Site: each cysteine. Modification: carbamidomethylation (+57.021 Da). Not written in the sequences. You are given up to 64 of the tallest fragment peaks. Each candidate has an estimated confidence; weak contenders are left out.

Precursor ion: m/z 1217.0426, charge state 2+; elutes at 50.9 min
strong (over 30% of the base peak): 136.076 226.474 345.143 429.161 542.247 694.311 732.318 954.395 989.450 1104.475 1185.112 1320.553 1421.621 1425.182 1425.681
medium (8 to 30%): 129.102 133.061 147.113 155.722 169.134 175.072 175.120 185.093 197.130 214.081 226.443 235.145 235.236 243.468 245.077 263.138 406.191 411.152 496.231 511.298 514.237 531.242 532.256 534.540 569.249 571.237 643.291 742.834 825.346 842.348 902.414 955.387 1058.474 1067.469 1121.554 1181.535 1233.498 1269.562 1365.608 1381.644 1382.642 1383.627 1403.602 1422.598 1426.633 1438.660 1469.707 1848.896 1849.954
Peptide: TAYM[Oxidation]ELSSLTSEDSAVYYCAR (probable)
Modifications: oxidation on M4; Elemental formula: C103H157N25O39S2; Monoisotopic mass: 2432.0512 Da; Precursor error: +8.0 ppm; Matched intensity: 28%; Termini: one end was not made by the enzyme; Order not fixed by the main ion series: T1-L9, A15-V16, C19-A20
Marked peaks:
- Y immonium, 136.08
- y1, 175.12
- y3, 406.19
- y4, 569.25
- y5, 732.32
- y7, 902.41
- y8, 989.45
- y9, 1104.48
- y10, 1233.50
- y11, 1320.55
- y12-H2O, 1403.60
- y12, 1421.62

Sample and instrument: Sample details: organism: Mycobacterium smegmatis; material: cell lysate immunoprecipitate; treatment: anti-FLAG pull-down; time: 12 h growth. Digest: trypsin. MS2 spectra: HCD, acquired on orbitrap.